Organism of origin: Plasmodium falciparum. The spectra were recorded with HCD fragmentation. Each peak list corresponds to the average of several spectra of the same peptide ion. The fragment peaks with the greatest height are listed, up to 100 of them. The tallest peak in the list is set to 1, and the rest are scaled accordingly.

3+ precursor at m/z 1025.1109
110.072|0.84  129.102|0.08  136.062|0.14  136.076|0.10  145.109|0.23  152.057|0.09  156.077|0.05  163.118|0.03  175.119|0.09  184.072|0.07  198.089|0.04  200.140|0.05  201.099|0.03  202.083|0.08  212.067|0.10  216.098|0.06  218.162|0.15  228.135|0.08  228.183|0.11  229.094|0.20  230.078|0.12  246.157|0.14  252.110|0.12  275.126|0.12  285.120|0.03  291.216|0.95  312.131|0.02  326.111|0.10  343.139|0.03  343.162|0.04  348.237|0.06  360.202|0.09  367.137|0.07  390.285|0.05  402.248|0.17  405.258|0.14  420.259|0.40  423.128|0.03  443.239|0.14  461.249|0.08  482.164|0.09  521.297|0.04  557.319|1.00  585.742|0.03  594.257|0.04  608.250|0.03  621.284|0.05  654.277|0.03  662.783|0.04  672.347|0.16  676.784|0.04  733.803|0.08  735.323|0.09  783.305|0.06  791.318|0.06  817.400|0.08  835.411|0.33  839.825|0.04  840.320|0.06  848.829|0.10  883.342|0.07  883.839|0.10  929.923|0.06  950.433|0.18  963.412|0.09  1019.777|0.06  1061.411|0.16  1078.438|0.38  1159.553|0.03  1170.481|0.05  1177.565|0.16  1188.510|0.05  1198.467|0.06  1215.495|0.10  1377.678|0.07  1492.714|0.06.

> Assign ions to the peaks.
  291.216 y1 +K(itraq4)
  420.259 y2 +E
  557.319 y3 +H
  672.347 y4 +D
  835.411 y5 +Y
  950.433 y6 +D
  1177.565 y8 +NL
  1377.678 y10 +SI
  1492.714 y11 +D
  929.923 y14(2+) +HND
  246.157 b1 +(itraq4)-T
  360.202 b2 +N
  461.249 b3 +T
  621.284 b4 +C(cam)
  735.323 b5 +N
  963.412 b7 +NN
  1078.438 b8 +D
  1215.495 b9 +H
  608.250 b9(2+)
  676.784 b10(2+) +H
  733.803 b11(2+) +N
  791.318 b12(2+) +D
  848.829 b13(2+) +D
  402.248 y2-18
  817.400 y5-18
  1159.553 y8-18
  443.239 b3-18
  1061.411 b8-17
  1198.467 b9-17
  839.825 b13-18(2+)
  840.320 b13-17(2+)
  883.342 b14-18(2+)
  883.839 b14-17(2+)
  218.162 a1
  198.089 internal NT-18
  200.140 internal IN-28
  201.099 internal NN-28
  202.083 internal ND-28
  216.098 internal NT
  228.135 internal IN
  229.094 internal NN
  230.078 internal ND
  252.110 internal HN
  275.126 internal HH
  343.139 internal NNN
  343.162 internal NLD
  367.137 internal NDH
  482.164 internal HNDD
  110.072 immonium H
  136.076 immonium Y
  145.109 tag ion

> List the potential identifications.
(itraq4)-TNTC(cam)NNNDHHNDDSINLDYDHEK(itraq4) (high)

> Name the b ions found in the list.
b1, b2, b3, b4, b5, b7, b8, b9, b10, b11, b12 and b13.

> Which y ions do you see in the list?
y1, y2, y3, y4, y5, y6, y8, y10, y11 and y14.

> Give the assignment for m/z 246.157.
The peak at m/z 246.157 is b1: the first residue (T), charge 1+.